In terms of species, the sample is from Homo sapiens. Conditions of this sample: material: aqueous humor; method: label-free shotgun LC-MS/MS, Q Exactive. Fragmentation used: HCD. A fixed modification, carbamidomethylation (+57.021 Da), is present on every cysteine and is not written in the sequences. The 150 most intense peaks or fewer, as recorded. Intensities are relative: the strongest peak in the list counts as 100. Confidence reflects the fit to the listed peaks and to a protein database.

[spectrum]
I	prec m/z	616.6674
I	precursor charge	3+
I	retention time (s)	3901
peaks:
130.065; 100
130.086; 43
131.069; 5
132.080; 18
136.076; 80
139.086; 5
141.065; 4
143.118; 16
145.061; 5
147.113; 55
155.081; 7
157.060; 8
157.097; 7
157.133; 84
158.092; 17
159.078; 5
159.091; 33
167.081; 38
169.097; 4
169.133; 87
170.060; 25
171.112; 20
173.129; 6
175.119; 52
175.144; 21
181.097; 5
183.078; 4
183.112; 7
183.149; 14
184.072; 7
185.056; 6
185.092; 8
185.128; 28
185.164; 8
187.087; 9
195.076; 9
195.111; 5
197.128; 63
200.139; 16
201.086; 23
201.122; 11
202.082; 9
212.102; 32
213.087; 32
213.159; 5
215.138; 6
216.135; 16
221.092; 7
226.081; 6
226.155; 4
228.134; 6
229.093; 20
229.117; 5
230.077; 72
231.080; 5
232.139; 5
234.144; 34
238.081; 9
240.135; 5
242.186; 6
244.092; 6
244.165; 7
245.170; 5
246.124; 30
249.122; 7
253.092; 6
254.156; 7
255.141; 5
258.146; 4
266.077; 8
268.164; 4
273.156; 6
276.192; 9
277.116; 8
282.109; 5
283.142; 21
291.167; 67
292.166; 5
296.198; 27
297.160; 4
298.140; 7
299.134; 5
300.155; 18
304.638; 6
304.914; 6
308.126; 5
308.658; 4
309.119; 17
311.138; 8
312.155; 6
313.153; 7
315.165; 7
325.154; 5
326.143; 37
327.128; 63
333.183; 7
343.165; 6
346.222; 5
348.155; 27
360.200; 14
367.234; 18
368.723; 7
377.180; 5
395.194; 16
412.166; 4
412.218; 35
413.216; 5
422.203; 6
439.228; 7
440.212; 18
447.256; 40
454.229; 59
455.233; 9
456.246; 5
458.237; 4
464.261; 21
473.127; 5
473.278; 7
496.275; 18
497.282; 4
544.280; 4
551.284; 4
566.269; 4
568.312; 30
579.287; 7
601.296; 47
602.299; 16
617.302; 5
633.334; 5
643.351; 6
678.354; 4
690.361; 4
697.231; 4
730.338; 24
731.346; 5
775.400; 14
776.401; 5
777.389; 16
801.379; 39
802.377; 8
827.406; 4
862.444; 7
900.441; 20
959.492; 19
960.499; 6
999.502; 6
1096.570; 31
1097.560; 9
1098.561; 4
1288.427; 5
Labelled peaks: 130.086 = y1-NH3, 136.076 = imm. Y, 147.113 = y1, 157.133 = a2, 185.128 = b2, 216.135 = y2-H2O, 234.144 = y2, 273.156 = y3-H2O, 291.167 = y3, 296.198 = int(PVV), 300.155 = int(VAE), 308.126 = int(YGS), 327.128 = int(PNN[Deamidated]), 348.155 = int(AEF), 367.234 = int(PVVA), 440.212 = int(PNN[Deamidated]L), 454.229 = y4, 455.233 = y4 iso1, 496.275 = int(PVVAE), 497.282 = int(PVVAE) iso1, 601.296 = y5, 602.299 = y5 iso1, 730.338 = y6, 731.346 = y6 iso1, 775.400 = y14-NH3 2+, 801.379 = y7, 802.377 = y7 iso1, 900.441 = y8, 999.502 = y9, 1096.570 = y10
Likeliest peptide: LAPNN[Deamidated]LKPVVAEFYGSK
P(correct): 55%
Lower-ranked matches: LAPN[Deamidated]NLKPVVAEFYGSK (confidence 45%)
The peaks do not settle the modification site.
Measured neutral mass: 1846.980 Da